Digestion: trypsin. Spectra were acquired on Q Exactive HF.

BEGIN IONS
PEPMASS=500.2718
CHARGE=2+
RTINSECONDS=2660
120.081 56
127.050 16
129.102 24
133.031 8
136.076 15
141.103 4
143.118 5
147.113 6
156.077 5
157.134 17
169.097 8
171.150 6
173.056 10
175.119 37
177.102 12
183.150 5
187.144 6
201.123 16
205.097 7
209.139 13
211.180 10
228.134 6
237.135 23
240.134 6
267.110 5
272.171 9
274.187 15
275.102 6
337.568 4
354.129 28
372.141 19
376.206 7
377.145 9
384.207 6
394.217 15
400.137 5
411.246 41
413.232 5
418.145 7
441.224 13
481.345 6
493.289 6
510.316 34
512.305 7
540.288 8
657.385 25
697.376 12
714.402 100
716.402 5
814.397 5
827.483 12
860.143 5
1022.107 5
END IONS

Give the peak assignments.
120.081 -> imm F | 173.056 -> b(2) | 175.119 -> y(1) | 177.102 -> int(GF-CO) | 205.097 -> int(GF) | 209.139 -> int(VH-CO) | 237.135 -> int(VH) | 274.187 -> y(2) | 394.217 -> y(3)-NH3 | 411.246 -> y(3) | 441.224 -> int(GFVH) | 493.289 -> y(4)-NH3 | 510.316 -> y(4) | 657.385 -> y(5) | 697.376 -> y(6)-NH3 | 714.402 -> y(6) | 827.483 -> y(7)

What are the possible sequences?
{"GDIGFVHVR": 0.99}

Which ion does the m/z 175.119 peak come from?
Peak at m/z 175.119, assigned y(1): the last residue (R), charge 1+.